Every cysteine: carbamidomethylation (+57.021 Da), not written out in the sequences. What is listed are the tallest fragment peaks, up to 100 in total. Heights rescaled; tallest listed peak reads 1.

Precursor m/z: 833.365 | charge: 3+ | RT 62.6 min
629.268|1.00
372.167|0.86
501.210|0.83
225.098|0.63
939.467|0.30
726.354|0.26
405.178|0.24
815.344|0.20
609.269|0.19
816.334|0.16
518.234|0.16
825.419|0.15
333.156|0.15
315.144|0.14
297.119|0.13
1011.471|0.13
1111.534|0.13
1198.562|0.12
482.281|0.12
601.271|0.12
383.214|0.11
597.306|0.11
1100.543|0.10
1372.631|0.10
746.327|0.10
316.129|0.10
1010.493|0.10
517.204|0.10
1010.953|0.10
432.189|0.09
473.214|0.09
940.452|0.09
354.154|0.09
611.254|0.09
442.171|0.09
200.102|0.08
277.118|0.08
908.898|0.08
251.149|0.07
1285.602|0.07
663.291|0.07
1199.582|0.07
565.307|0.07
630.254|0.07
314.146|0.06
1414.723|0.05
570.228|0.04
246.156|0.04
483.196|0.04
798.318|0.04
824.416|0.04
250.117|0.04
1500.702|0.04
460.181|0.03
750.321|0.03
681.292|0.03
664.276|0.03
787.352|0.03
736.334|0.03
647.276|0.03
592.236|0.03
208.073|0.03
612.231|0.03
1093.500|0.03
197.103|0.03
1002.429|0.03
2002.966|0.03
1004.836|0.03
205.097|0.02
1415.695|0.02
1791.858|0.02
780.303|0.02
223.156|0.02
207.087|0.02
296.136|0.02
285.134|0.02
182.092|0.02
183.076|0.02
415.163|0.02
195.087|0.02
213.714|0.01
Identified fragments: 182.092 is b2-H2O | 183.076 is b2-NH3 | 200.102 is b2 | 246.156 is y2 | 296.136 is b3-H2O | 297.119 is b3-NH3 | 314.146 is b3 | 383.214 is y3 | 460.181 is b4-NH3 | 482.281 is y4 | 517.204 is b5-NH3 | 597.306 is y5 | 663.291 is b6-H2O | 664.276 is b6-NH3 | 681.292 is b6 | 726.354 is y6 | 750.321 is b7-H2O | 825.419 is y7 | 908.898 is y18++ | 939.467 is y8 | 1002.429 is y20-NH3++ | 1010.493 is y9 | 1010.953 is y20++ | 1111.534 is y10 | 1198.562 is y11 | 1285.602 is y12 | 1372.631 is y13 | 1500.702 is y15
ID: QANYGFSNDGASSSTANVEDVHAR at M+1 [probable, 90%]
Modifications: none
Chemical formula: C102H153N33O41
Intensity explained: 27%
Species: Homo sapiens
Neutral mass: 2497.073 Da (M+1 peak)

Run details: The analysed material came from Homo sapiens. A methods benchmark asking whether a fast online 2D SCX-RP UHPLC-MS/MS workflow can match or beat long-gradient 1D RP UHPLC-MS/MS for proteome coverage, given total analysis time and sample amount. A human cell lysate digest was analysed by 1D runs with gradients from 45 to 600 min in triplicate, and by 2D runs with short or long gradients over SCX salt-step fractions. Fragmentation | HCD.